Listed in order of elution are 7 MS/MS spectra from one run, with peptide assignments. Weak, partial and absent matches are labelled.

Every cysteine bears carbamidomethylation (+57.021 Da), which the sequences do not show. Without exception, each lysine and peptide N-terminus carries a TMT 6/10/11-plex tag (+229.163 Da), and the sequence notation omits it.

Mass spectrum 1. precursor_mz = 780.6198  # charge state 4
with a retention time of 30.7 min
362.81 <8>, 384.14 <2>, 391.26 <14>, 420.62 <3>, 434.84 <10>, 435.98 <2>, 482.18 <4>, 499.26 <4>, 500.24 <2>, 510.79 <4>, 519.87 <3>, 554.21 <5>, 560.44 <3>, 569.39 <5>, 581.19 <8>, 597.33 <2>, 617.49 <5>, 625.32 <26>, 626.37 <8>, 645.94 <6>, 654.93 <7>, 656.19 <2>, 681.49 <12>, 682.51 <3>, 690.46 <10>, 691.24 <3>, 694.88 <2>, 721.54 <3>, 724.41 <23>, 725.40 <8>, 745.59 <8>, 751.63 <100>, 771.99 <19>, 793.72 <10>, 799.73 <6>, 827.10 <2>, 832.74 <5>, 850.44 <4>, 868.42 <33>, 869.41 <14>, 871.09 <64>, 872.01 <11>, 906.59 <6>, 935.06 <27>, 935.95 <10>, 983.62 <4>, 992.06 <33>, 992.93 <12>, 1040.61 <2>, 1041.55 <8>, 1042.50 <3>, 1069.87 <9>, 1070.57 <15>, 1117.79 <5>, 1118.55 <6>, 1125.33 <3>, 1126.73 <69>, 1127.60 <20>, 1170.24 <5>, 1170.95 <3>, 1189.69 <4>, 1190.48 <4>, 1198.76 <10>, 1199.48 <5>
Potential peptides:
* GPP[Oxidation]GAVGSP[Oxidation]GVNGAP[Oxidation]GEAGRDGNP[Oxidation]GSDGPP[Oxidation]GR (0.70)
What each peak is:
499.26	y5
871.09	y18²⁺
581.19	y18³⁺
906.59	y19²⁺ +A
935.06	y20²⁺ +G
992.06	y21²⁺ +N
1041.55	y22²⁺ +V
1069.87	y23²⁺ +G
1126.73	y24²⁺ +P[Oxidation]
751.63	y24³⁺
1170.24	y25²⁺ +S
1198.76	y26²⁺ +G
384.14	b2 +GP
554.21	b4 +P[Oxidation]G
625.32	b5 +A
724.41	b6 +V
362.81	b6²⁺
391.26	b7²⁺ +G
868.42	b8 +S
434.84	b8²⁺
690.46	b14²⁺
626.37	b5 iso1
725.40	b6 iso1
869.41	b8 iso1

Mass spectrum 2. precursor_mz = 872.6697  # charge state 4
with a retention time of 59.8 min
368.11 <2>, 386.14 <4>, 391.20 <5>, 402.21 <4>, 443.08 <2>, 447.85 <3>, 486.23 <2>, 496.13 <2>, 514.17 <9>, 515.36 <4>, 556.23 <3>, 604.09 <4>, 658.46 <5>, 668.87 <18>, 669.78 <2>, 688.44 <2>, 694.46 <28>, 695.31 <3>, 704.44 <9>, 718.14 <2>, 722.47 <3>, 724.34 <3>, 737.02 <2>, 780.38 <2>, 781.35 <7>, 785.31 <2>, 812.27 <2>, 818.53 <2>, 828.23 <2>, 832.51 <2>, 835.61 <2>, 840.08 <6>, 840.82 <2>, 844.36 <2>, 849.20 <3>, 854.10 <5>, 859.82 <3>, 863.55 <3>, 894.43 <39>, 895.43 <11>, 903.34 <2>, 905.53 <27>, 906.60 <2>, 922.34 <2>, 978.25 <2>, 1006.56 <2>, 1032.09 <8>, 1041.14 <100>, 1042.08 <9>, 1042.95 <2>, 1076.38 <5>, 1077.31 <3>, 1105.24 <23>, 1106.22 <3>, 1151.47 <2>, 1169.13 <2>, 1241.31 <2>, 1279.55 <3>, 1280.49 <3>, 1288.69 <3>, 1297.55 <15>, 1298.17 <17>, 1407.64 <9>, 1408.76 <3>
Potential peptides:
* GDPGPAGLP[Oxidation]GSQGAP[Oxidation]GTP[Oxidation]GPVGAP[Oxidation]GDAGQRGEP[Oxidation]GSR (0.35)
What each peak is:
658.46	y13²⁺
722.47	y15²⁺ +GA
849.20	y18²⁺ +GPV
905.53	y19²⁺ +P[Oxidation]
604.09	y19³⁺
1041.14	y22²⁺ +P[Oxidation]GT
1076.38	y23²⁺ +A
718.14	y23³⁺
1105.24	y24²⁺ +G
1169.13	y25²⁺ +Q
402.21	b2 +GD
556.23	b4 +PG
724.34	b6 +PA
781.35	b7 +G
894.43	b8 +L
1279.55	b12
668.87	b13²⁺ +G
1407.64	b14 +A
704.44	b14²⁺
1032.09	y22-H2O²⁺
1297.55	y28²⁺ or y13-H2O
895.43	b8 iso1
1280.49	b12 iso1
1408.76	b14 iso1

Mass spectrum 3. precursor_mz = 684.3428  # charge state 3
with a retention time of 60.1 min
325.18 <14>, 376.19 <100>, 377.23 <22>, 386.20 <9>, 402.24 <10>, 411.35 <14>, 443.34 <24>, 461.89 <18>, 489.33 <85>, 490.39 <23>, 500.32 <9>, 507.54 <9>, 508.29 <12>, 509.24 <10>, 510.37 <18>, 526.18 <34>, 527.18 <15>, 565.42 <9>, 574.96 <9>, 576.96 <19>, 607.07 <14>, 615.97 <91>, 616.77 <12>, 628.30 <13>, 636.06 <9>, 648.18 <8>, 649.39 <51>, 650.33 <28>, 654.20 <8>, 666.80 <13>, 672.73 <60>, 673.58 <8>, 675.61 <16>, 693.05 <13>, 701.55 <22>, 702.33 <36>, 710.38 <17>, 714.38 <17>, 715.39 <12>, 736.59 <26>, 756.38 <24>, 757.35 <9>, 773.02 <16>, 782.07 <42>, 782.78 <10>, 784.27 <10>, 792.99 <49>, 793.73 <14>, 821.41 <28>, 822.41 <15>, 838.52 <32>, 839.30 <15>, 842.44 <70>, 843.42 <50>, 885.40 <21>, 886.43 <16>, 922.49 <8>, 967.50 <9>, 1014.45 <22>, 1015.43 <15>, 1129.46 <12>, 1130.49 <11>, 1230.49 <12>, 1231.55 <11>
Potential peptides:
* GVNQQEEDTN[Deamidated]GCLK (0.85)
Elemental formula: C78[13C]8H141N21[15N]2O32S
Monoisotopic mass: 2050.0043 Da
Protein's organism: Mus musculus
What each peak is:
376.19	y1 +K
489.33	y2 +L
649.39	y3 +C
325.18	y3²⁺
821.41	y5 +N[Deamidated]G
411.35	y5²⁺
922.49	y6 +T
461.89	y6²⁺
648.18	y9²⁺ +EED
386.20	b2 +GV
500.32	b3 +N
628.30	b4 +Q
756.38	b5 +Q
885.40	b6 +E
1014.45	b7 +E
1129.46	b8 +D
565.42	b8²⁺
1230.49	b9 +T
615.97	b9²⁺
782.07	b12²⁺ +N[Deamidated]GC
838.52	b13²⁺ +L
377.23	y1 iso1
490.39	y2 iso1
650.33	y3 iso1
757.35	b5 iso1
822.41	y5 iso1
1015.43	b7 iso1
1231.55	b9 iso1

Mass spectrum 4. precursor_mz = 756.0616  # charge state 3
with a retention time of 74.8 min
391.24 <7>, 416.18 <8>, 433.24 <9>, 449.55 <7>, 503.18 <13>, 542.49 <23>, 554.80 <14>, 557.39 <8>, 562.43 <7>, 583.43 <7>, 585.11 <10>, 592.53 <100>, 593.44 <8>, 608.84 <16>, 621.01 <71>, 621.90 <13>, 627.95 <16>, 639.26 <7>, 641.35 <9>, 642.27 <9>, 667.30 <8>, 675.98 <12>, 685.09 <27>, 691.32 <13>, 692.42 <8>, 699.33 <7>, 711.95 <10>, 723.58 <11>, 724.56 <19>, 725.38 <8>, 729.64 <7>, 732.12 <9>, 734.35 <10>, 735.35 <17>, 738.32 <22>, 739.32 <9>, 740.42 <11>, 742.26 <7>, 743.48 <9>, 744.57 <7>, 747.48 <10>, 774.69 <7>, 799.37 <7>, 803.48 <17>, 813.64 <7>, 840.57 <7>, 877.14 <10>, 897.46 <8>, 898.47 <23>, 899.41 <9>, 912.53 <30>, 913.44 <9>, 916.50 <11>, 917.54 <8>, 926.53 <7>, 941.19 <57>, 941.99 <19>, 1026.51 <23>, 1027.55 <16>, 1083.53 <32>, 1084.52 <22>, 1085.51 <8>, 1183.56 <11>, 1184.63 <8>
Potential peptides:
* GEPGATGVQGPP[Oxidation]GPAGEEGK (0.70)
What each peak is:
433.24	y2 +GK
562.43	y3 +E
691.32	y4 +E
916.50	y7 +PAG
1183.56	y10 +PP[Oxidation]G
592.53	y10²⁺
621.01	y11²⁺ +G
685.09	y12²⁺ +Q
734.35	y13²⁺ +V
813.64	y15²⁺ +TG
416.18	b2 +GE
641.35	b5 +PGA
742.26	b6 +T
799.37	b7 +G
898.47	b8 +V
1026.51	b9 +Q
1083.53	b10 +G
542.49	b10²⁺
724.56	b14²⁺
583.43	y10-H2O²⁺
675.98	b13²⁺ or y12-H2O²⁺
1027.55	b9 iso1
1084.52	b10 iso1
1184.63	y10 iso1

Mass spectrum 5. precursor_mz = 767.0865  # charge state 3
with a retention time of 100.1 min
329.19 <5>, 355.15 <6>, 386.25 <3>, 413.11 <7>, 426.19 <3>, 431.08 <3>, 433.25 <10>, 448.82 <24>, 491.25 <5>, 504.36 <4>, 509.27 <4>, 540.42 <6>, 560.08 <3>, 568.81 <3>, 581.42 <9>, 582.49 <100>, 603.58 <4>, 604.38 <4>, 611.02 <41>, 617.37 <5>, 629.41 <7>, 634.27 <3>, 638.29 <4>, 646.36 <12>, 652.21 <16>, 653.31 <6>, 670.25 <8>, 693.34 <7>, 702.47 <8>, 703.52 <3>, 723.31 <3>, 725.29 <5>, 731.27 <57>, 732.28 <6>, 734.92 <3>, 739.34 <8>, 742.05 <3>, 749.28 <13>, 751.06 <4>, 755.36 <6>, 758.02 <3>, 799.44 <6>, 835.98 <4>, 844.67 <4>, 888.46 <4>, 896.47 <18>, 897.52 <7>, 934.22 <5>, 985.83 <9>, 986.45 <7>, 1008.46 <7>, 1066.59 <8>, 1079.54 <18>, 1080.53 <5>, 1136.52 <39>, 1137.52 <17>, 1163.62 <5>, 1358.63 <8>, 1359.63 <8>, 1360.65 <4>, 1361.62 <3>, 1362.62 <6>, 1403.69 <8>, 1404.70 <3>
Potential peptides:
* VGPP[Oxidation]GPSGNAGPP[Oxidation]GPP[Oxidation]GPVGK (0.70)
What each peak is:
433.25	y2 +GK
629.41	y4 +PV
799.44	y6 +P[Oxidation]G
896.47	y7 +P
448.82	y7²⁺
1066.59	y9 +P[Oxidation]G
1163.62	y10 +P
582.49	y10²⁺
611.02	y11²⁺ +G
646.36	y12²⁺ +A
985.83	y20²⁺
329.19	b1 +V
386.25	b2 +G
1008.46	b9
1079.54	b10 +A
540.42	b10²⁺
1136.52	b11 +G
568.81	b11²⁺
617.37	b12²⁺ +P
1403.69	b14 +P[Oxidation]G
702.47	b14²⁺
751.06	b15²⁺ +P
835.98	b17²⁺ +P[Oxidation]G
693.34	b14-H2O²⁺
897.52	y7 iso1
1080.53	b10 iso1
1137.52	b11 iso1
1404.70	b14 iso1

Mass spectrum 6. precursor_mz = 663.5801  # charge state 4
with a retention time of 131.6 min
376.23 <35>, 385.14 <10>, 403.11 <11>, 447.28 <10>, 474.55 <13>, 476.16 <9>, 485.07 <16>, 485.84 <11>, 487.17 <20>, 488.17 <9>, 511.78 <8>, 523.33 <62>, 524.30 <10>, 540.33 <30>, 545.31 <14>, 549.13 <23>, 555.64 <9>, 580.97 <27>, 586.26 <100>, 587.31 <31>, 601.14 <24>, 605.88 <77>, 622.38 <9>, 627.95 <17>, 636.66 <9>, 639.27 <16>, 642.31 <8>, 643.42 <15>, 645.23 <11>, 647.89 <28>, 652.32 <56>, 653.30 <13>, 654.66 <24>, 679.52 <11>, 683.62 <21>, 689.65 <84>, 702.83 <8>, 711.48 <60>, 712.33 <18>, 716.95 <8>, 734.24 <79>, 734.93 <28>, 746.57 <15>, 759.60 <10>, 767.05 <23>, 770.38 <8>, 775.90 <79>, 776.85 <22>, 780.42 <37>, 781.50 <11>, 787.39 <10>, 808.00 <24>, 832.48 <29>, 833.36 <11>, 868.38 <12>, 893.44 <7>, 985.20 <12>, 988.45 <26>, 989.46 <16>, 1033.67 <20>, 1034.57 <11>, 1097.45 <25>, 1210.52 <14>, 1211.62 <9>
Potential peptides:
* QEVPSW[Dioxidation]LENM[Oxidation]AFEHHYK (0.90)
Elemental formula: C114[13C]8H177N27[15N]2O35S
Monoisotopic mass: 2650.2892 Da
What each peak is:
376.23	y1 +K
545.31	y6²⁺
580.97	y7²⁺ +A
654.66	y8²⁺ +M[Oxidation]
711.48	y9²⁺ +N
775.90	y10²⁺ +E
832.48	y11²⁺ +L
985.20	y13²⁺ +SW[Dioxidation]
1033.67	y14²⁺ +P
689.65	y14³⁺
487.17	b2 +QE
586.26	b3 +V
770.38	b5 +PS
746.57	b10²⁺
511.78	y10-H2O³⁺
988.45	b6 or b14²⁺
587.31	b3 iso1

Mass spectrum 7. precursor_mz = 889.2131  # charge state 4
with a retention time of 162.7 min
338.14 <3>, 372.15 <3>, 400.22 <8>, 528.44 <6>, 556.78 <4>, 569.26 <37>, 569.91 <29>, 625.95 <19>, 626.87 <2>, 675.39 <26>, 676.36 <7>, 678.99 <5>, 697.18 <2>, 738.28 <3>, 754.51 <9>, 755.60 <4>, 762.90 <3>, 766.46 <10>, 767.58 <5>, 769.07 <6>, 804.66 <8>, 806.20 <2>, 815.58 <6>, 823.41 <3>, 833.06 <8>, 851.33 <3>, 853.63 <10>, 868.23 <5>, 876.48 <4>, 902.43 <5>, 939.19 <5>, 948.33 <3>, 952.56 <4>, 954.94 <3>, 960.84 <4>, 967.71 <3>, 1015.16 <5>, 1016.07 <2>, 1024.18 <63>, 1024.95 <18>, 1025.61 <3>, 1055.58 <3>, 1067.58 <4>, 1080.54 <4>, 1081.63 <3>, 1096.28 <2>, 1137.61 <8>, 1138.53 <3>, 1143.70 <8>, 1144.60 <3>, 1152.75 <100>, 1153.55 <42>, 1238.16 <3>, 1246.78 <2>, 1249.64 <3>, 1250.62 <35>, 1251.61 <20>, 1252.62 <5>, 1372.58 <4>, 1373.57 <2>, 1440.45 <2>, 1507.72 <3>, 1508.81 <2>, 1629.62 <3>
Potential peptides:
* GIP[Oxidation]GPVGEQGLP[Oxidation]GSP[Oxidation]GPDGPP[Oxidation]GPMGP[Oxidation]P[Oxidation]GLP[Oxidation]GLK (0.30)
* GIP[Oxidation]GPVGEQGLP[Oxidation]GSP[Oxidation]GPDGPPGPM[Oxidation]GP[Oxidation]P[Oxidation]GLP[Oxidation]GLK (0.25)
* GIP[Oxidation]GPVGEQGLP[Oxidation]GSP[Oxidation]GPDGPPGP[Oxidation]MGP[Oxidation]P[Oxidation]GLP[Oxidation]GLK (0.10)
Positional isomers that this scan does not fully resolve.
What each peak is (first sequence):
1055.58	y8
556.78	y9²⁺ +G
804.66	y14²⁺
833.06	y15²⁺ +G
939.19	y17²⁺ +PD
1024.18	y19²⁺ +P[Oxidation]G
1067.58	y20²⁺ +S
1152.75	y22²⁺ +P[Oxidation]G
400.22	b2 +GI
766.46	b6
823.41	b7 +G
952.56	b8 +E
1080.54	b9 +Q
1137.61	b10 +G
569.26	b10²⁺
1250.62	b11 +L
625.95	b11²⁺
1507.72	b14 +P[Oxidation]GS
372.15	a2
754.51	y5-H2O or b14²⁺
767.58	b6 iso1
1081.63	b9 iso1
1138.53	b10 iso1
1251.61	b11 iso1
1508.81	b14 iso1

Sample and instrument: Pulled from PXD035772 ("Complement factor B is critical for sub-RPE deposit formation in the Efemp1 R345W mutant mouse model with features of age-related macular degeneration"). The sample comes from Mus musculus. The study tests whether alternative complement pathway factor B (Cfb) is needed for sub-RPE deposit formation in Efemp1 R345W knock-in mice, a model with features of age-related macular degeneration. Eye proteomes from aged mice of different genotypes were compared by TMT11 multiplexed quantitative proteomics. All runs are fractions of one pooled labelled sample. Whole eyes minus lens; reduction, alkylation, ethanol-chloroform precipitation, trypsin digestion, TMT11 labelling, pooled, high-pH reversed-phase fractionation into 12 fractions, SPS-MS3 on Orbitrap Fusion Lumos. Protein cleavage by trypsin. Instrument and fragmentation method: Orbitrap Fusion Lumos, CID. The fragment scans are low resolution (about ±0.5 m/z).